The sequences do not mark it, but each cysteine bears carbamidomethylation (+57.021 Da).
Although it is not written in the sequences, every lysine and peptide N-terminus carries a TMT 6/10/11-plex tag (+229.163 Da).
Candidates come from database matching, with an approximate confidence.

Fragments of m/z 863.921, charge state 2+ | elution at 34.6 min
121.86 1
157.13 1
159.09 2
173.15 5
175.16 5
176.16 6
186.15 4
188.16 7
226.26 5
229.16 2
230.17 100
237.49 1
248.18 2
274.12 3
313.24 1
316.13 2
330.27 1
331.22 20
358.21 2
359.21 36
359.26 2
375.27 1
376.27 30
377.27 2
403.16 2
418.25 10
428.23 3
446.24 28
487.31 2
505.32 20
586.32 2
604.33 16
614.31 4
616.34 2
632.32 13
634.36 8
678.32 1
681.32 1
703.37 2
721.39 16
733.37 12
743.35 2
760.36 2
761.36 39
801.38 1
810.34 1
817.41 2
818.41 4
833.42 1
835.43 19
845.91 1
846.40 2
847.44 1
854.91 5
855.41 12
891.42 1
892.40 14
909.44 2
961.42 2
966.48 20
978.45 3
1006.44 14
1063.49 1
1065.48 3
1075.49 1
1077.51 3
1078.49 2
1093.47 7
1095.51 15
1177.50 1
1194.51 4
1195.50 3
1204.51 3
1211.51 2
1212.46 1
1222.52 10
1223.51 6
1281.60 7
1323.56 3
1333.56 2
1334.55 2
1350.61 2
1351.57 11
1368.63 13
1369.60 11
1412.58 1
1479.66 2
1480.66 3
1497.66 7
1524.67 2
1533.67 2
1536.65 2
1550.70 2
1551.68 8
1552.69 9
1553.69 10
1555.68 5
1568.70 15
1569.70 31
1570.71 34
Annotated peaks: 376.27 (y1 +K) | 505.32 (y2 +E) | 634.36 (y3 +E) | 721.39 (y4 +S) | 835.43 (y5 +N) | 966.48 (y6 +M) | 1095.51 (y7 +E) | 1281.60 (y8 +W) | 1368.63 (y9 +S) | 359.21 (b1 +E) | 446.24 (b2 +S) | 632.32 (b3 +W) | 761.36 (b4 +E) | 892.40 (b5 +M) | 1006.44 (b6 +N) | 1093.47 (b7 +S) | 1222.52 (b8 +E) | 1351.57 (b9 +E) | 487.31 (y2-H2O) | 616.34 (y3-H2O) | 703.37 (y4-H2O) | 818.41 (y5-NH3) | 1077.51 (y7-H2O) | 1078.49 (y7-NH3) | 1350.61 (y9-H2O) | 428.23 (b2-H2O) | 614.31 (b3-H2O) | 743.35 (b4-H2O) | 1204.51 (b8-H2O) | 1333.56 (b9-H2O) | 1334.55 (b9-NH3) | 331.22 (a1) | 418.25 (a2) | 604.33 (a3) | 733.37 (a4) | 978.45 (a6) | 1065.48 (a7) | 854.91 (precursor-H2O^2+) | 855.41 (precursor-NH3^2+) | 274.12 (internal SW) | 316.13 (internal WE) | 403.16 (internal SWE) | 159.09 (Imm-W) | 230.17 (tag ion)
Putative IDs:
1. ESWEMNSEEK, probability 99%
Modified residues: only the fixed ones | Intensity explained: 69% | Protein match: Peptidyl-prolyl cis-trans isomerase FKBP4 (FKBP4, Q02790) | Location: 257-266 | Species: Homo sapiens | Neutral mass: 1725.827 Da | Order not fixed by the main ion series: none

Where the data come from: The sample was taken from Homo sapiens. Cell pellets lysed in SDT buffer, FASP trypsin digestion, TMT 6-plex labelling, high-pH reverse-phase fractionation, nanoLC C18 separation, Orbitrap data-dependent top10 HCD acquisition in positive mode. Sample details: strain: SaOS-2; material: osteosarcoma cells; tmt mix: MST4 overexpression and empty vector control, three replicates each. The digesting enzyme was trypsin. The instrument was Orbitrap Fusion, and the fragmentation method was HCD.